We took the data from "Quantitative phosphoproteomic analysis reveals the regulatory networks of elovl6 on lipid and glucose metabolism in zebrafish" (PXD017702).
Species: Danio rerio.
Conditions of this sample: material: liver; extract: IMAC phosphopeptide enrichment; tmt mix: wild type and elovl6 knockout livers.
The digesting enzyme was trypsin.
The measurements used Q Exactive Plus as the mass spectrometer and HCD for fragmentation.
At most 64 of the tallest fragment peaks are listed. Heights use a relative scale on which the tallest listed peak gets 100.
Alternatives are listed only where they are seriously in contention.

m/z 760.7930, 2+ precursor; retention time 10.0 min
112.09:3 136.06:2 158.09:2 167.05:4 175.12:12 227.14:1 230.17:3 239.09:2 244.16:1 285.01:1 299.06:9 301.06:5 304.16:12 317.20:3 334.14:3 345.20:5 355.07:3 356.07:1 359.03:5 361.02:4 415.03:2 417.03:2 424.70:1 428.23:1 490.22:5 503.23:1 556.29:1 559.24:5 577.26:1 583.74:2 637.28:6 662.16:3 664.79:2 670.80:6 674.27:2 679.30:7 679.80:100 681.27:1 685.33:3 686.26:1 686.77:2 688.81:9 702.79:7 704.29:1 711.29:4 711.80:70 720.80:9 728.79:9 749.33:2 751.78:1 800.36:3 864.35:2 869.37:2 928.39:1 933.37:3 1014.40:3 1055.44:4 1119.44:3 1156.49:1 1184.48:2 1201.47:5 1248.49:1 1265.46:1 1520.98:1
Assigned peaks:
mz,ion
175.12,y1
304.16,y2
490.22,y4
345.20,b1
749.33,b4
864.35,b5
158.09,y1-NH3
559.24,y5-H3PO4
674.27,y6-H3PO4
428.23,b2-CH4SO
556.29,b3-CH4SO
685.33,b4-CH4SO
800.36,b5-CH4SO
933.37,b6-H3PO4
1119.44,b8-H3PO4
1248.49,b9-H3PO4
317.20,a1
711.80,parent-H3PO4^2
728.79,parent-CH4SO^2
751.78,parent-H2O^2
112.09,immonium R-NH3
230.17,whole tag
Proposed sequence: (tmt)-DM(ox)QEDS(ph)GEER [99%]
Elemental formula: C52[13C]4H91N15[15N]O29PS
Calculated mass: 1519.5701 Da
Precursor mass error: +0.9 ppm
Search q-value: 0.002
Species: Danio rerio
Neutral mass: 1519.571 Da